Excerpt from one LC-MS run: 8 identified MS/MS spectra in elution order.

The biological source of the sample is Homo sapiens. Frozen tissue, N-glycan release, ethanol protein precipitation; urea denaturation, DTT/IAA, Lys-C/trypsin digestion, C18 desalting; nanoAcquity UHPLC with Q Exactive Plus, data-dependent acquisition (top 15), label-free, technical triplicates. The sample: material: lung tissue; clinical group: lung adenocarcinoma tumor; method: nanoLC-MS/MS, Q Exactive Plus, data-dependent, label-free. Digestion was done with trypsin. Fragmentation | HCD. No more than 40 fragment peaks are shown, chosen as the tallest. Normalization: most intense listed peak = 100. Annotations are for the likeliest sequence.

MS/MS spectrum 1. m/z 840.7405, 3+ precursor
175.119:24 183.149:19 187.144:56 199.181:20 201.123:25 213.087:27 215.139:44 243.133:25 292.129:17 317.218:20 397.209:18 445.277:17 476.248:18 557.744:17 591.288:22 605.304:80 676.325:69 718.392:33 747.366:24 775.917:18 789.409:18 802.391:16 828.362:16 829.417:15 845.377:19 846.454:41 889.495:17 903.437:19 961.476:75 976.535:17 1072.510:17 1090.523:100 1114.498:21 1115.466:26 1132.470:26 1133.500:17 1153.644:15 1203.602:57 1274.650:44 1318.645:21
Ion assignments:
317.218	y3
445.277	y4
605.304	y5
718.392	y6
846.454	y7
961.476	y8
1090.523	y9
1203.602	y10
1274.650	y11
845.377	b7
829.417	y7-NH3
1072.510	y9-H2O
828.362	b7-NH3
1115.466	b10-NH3
187.144	TL-CO internal
215.139	TL internal
243.133	EI internal
Matches:
- WNTDNTLGTEIAIEDQIC(cam)QGLK as its M+1 isotope, probability 0.90
Calculated monoisotopic mass: 2518.2010 Da
Intensity explained: 58%
Protein match: Non-selective voltage-gated ion channel VDAC2 (VDAC2, P45880)

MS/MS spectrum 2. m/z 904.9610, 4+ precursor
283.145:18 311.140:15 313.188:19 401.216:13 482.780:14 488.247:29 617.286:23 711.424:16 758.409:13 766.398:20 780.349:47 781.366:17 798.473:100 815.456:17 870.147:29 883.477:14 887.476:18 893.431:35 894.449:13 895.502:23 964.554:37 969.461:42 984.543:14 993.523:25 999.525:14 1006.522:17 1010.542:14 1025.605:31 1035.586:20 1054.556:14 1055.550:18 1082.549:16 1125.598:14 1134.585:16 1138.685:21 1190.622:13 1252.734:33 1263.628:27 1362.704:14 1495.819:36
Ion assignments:
401.216	y3
488.247	y4
617.286	y5
780.349	y6
893.431	y7
1006.522	y8
1134.585	y9
1263.628	y10
1362.704	y11
711.424	b6
1054.556	b9
1125.598	b10
Matches:
- KPC(cam)VLILDDATSALDANSQLQVEQLLYESPER as its M+1 isotope, probability 0.85
Calculated monoisotopic mass: 3614.8138 Da
Intensity explained: 29%
Protein match: Antigen peptide transporter 1 (TAP1, Q03518)

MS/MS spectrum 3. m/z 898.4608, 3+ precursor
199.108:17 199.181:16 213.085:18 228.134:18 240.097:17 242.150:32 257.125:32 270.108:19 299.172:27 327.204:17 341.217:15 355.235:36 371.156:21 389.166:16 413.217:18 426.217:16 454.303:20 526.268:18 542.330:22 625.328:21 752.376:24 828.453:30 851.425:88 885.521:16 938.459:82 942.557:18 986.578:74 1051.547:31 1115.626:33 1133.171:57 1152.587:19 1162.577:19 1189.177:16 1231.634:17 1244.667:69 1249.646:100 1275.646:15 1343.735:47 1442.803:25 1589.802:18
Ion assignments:
526.268	y4
851.425	y7
426.217	y7 2+
938.459	y8
1051.547	y9
1152.587	y10
1249.646	y11
625.328	y11 2+
1589.802	y15
389.166	b4
828.453	b8
1231.634	y11-H2O
371.156	b4-H2O
270.108	GPD internal
327.204	LNV internal
341.217	ILN internal
Matches:
- SDSVILNVLYGPDAPTISPLN(deam)TSYR, probability 0.90
Calculated monoisotopic mass: 2692.3596 Da
Intensity explained: 44%
Protein match: Cell adhesion molecule CEACAM5 (CEACAM5, P06731)

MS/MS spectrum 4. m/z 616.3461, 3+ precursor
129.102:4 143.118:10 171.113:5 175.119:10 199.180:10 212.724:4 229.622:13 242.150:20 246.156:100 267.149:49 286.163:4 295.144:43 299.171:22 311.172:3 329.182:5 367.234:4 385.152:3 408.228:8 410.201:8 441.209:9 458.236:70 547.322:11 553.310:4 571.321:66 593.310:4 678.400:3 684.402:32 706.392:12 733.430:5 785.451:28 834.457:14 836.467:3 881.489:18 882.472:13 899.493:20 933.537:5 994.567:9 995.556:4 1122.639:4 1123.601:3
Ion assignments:
175.119	y1
246.156	y2
458.236	y4
229.622	y4 2+
571.321	y5
286.163	y5 2+
684.402	y6
785.451	y7
899.493	y8
295.144	b2
408.228	b3
593.310	b5
706.392	b6
834.457	b7
441.209	y4-NH3
553.310	y5-H2O
881.489	y8-H2O
882.472	y8-NH3
994.567	y9-H2O
995.556	y9-NH3
1123.601	y10-NH3
267.149	a2
678.400	a6
143.118	GI-CO internal
171.113	GI internal
242.150	LQ internal
299.171	LQG internal
311.172	LNT-H2O internal
329.182	LNT internal
Matches:
- FFLQGIQLNTILPDAR as its M+1 isotope, probability 0.90
Calculated monoisotopic mass: 1845.0149 Da
Intensity explained: 91%
Protein match: Lysosome-associated membrane glycoprotein 1 (LAMP1, P11279)

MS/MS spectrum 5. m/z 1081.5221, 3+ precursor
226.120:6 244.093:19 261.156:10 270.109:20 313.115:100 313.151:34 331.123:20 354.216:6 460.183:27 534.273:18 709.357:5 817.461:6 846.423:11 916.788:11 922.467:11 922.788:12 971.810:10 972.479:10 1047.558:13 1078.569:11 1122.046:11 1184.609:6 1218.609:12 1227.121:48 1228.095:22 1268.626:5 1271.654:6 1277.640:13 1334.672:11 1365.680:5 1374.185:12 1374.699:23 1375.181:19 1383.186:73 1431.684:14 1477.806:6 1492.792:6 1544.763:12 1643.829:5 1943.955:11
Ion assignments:
261.156	y2
534.273	y4
817.461	y7
1047.558	y9
1184.609	y10
1271.654	y11
1431.684	y12
1544.763	y13
1643.829	y14
1943.955	y17
972.479	y17 2+
1122.046	y20 2+
1227.121	y22 2+
1277.640	y23 2+
1334.672	y24 2+
1383.186	y25 2+
244.093	b2
331.123	b3
1218.609	y22-NH3 2+
1268.626	y23-H2O 2+
1374.185	y25-H2O 2+
313.115	b3-H2O
460.183	b4-H2O
313.151	PNT internal
Matches:
- (carb)-AESFPNTPLADLGQDVIC(cam)SHTEGLIC(cam)LNK, probability 0.99
Calculated monoisotopic mass: 3241.5384 Da
Intensity explained: 73%
Protein match: Mucin-5AC (MUC5AC, P98088)

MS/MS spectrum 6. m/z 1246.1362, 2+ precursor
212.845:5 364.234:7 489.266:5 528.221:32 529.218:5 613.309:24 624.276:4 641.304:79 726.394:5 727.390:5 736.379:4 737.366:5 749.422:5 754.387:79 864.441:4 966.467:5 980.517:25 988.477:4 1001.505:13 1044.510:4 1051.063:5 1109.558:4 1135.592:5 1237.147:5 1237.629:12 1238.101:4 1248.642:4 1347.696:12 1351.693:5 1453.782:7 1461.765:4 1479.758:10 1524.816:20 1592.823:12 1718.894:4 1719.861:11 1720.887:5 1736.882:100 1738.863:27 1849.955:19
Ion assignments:
489.266	y4
749.422	y6
864.441	y7
1001.505	y8
1453.782	y12
727.390	y12 2+
1524.816	y13
1736.882	y15
1849.955	y16
528.221	b4
641.304	b5
754.387	b6
966.467	b8
1718.894	y15-H2O
1719.861	y15-NH3
624.276	b5-NH3
736.379	b6-H2O
737.366	b6-NH3
613.309	a5
726.394	a6
364.234	HLI internal
Matches:
- NFEHLIPDAPELIHDFLVNEK as its M+1 isotope, probability 0.90
Calculated monoisotopic mass: 2489.2591 Da
Intensity explained: 73%
Protein match: Coatomer subunit beta (COPB1, P53618)

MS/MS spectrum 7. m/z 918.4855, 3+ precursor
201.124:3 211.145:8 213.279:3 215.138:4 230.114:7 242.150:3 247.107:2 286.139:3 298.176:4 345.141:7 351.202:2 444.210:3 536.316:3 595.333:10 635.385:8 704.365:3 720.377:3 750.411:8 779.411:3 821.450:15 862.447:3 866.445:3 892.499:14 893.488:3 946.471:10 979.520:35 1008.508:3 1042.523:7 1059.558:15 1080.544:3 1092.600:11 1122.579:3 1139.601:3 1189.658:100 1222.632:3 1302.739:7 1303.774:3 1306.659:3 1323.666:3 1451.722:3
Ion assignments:
536.316	y4
635.385	y5
750.411	y6
821.450	y7
892.499	y8
979.520	y9
1092.600	y10
1189.658	y11
595.333	y11 2+
1302.739	y12
345.141	b4
444.210	b5
704.365	b7
946.471	b9
1059.558	b10
1222.632	b11
1323.666	b12
1451.722	b13
1042.523	b10-NH3
201.124	IS internal
211.145	LP internal
215.138	TI internal
230.114	TQ internal
242.150	QI internal
286.139	GEV internal
298.176	PIS internal
Matches:
- ASGEVFLNQIYTQLPISAAN(deam)VTIFR, probability 0.99
Calculated monoisotopic mass: 2752.4436 Da
Intensity explained: 88%
Protein match: Mucin-5AC (MUC5AC, P98088)

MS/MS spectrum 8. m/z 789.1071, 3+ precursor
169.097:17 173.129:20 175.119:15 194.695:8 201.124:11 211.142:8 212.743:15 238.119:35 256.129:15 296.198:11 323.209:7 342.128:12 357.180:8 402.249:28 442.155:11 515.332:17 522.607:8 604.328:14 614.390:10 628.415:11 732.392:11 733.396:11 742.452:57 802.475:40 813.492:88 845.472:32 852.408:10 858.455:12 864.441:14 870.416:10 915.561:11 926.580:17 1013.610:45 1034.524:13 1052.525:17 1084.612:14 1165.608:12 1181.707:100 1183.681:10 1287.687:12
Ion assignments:
175.119	y1
402.249	y3
515.332	y4
628.415	y5
742.452	y6
813.492	y7
926.580	y8
1013.610	y9
1181.707	y11
201.124	b2
296.198	b3-H2O
1052.525	b10-H2O
1165.608	b11-H2O
173.129	a2
169.097	PA internal
238.119	PAS-H2O internal
256.129	PAS internal
442.155	PDND internal
Matches:
- LSLPDNDLTTLPASIANLINLR as its M+1 isotope, probability 0.90
Calculated monoisotopic mass: 2363.3060 Da
Intensity explained: 64%
Protein match: Erbin (ERBIN, Q96RT1)